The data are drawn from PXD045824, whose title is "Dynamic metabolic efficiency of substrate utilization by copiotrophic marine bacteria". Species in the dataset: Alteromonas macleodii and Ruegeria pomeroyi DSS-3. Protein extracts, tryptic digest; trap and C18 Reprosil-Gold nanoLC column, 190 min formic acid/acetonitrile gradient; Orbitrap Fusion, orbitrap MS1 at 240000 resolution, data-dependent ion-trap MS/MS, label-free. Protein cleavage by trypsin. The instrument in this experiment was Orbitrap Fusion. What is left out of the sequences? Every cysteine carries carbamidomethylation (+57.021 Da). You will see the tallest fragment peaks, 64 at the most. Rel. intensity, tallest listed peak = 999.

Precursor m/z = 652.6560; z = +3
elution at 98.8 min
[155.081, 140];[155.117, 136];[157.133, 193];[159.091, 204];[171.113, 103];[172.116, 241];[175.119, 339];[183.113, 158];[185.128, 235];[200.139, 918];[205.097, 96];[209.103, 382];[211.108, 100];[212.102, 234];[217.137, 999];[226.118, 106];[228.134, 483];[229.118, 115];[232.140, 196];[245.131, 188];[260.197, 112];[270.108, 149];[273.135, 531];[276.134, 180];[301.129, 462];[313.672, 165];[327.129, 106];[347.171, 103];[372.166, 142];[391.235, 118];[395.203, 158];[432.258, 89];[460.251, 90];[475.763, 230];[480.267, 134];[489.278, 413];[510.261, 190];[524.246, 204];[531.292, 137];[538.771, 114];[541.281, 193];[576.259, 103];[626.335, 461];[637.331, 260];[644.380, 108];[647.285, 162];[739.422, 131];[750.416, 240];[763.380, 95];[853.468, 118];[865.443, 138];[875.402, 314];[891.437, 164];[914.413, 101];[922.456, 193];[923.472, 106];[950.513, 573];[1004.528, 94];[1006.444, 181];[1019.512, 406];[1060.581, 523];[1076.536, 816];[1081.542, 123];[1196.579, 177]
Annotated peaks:
y1	175.119
y4	432.258
y5	489.278
y6	626.335
y6++	313.672
y7	739.422
y8	853.468
y9	950.513
y9++	475.763
y10	1081.542
y10++	541.281
y11	1196.579
b2	301.129
b5	576.259
b6	647.285
b8	875.402
b9	1006.444
b17++	891.437
a2	273.135
int. GFA	276.134
int. GFAA	347.171
Best match: HYGFAALDMPNLHGGLSR (99%)
Mods: none
Formula: C87H130N26O24S
Theoretical neutral mass: 1954.9472 Da
Precursor mass error: -0.5 ppm
Backbone bonds with an ion: 12 of 17
From protein: Phenylalanine--tRNA ligase alpha subunit (pheS, Q5LMG9)
Organism: Ruegeria pomeroyi
Measured neutral mass: 1954.946 Da
Order not shown by the fragments: H1-Y2, G3-A5, G15-S17
Another precursor seems to contribute: NIGPGDLLEYGR (2+, m/z 652.33): b2 228.134, y2 232.140, y3 395.203, y4 524.246, y5 637.331, y6 750.416, y7 865.443, y8 922.456, y9 1019.512, y10 1076.536